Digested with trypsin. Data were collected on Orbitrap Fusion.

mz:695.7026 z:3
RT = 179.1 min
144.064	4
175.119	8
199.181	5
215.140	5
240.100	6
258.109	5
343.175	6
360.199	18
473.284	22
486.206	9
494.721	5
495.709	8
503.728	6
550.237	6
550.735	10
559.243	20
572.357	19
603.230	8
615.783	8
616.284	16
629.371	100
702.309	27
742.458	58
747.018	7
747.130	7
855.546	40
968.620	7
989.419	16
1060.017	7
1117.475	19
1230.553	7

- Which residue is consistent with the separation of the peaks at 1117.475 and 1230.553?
  The spacing of 113.078 matches leucine or isoleucine (L/I), whose residue mass is 113.084.

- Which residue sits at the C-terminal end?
  Arginine (R)

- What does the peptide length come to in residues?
  19 residues.

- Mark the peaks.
  175.119 -> y1+, 240.100 -> internal EQ-H2O, 258.109 -> internal EQ, 343.175 -> y3-NH3+, 360.199 -> y3+, 473.284 -> y4+, 486.206 -> b9-H2O++, 550.237 -> b10-H2O++, 550.735 -> b10-NH3++, 559.243 -> b10++, 572.357 -> y5+, 603.230 -> b5+, 615.783 -> b11++, 629.371 -> y6+, 702.309 -> b6+, 742.458 -> y7+, 855.546 -> y8+, 968.620 -> y9+, 989.419 -> b9+, 1117.475 -> b10+, 1230.553 -> b11+

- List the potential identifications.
  M[Oxidation]GHNFVGTEQLLLGVIGQR
Confidence: 98%